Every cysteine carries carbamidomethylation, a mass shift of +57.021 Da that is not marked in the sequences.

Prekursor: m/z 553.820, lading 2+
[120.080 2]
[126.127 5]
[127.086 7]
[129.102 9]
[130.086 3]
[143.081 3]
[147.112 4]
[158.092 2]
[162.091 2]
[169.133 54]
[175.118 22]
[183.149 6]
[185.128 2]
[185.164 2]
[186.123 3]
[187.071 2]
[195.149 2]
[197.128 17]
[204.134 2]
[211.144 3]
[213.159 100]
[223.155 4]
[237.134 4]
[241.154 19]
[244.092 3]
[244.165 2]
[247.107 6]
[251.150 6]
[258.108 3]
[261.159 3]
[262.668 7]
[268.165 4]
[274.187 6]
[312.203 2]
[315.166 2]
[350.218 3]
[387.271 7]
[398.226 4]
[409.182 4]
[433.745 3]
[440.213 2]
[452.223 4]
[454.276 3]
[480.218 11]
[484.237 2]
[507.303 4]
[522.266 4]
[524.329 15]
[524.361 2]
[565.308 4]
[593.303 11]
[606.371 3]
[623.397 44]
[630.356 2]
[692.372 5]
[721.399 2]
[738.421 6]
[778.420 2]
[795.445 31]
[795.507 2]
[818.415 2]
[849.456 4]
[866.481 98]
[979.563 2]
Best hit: (+26)-TLAGDVHIVR (probable, 85%)
PTMs: an acetaldehyde adduct on the N-terminus | Calculated monoisotopic mass: 1105.6244 Da | Matched intensity: 66% | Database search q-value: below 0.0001 | Protein: Vacuolar protein sorting-associated protein 29 (VPS29, Q9UBQ0) | Position in protein: 51-60 | Residues the ladder does not order: none
Ions assigned: 213.159: a2+, 866.481: y8+, 623.397: y5+, 795.445: y7+, 175.118: y1+, 241.154: b2+, 524.329: y4+, 387.271: y3+, 251.150: int. HI, 738.421: y6+, 274.187: y2+, 507.303: y4-NH3+, 398.226: y7++, 237.134: int. VH, 223.155: int. HI-CO, 849.456: y8-NH3+, 409.182: int. GDVH, 350.218: int. VHI, 244.092: int. AGD, 606.371: y5-NH3+, 433.745: y8++, 484.237: b5+, 185.128: int. LA, 312.203: y5++, 721.399: y6-NH3+, 778.420: y7-NH3+, 979.563: y9+, 158.092: y1-NH3+

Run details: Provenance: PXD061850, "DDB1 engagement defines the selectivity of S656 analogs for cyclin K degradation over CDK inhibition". Derived from Homo sapiens. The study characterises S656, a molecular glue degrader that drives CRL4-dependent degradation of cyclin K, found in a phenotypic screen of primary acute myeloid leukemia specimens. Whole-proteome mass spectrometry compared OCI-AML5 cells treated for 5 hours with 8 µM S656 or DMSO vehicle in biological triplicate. Proteins were proteolysed with trypsin. These are HCD spectra acquired on Q Exactive HF.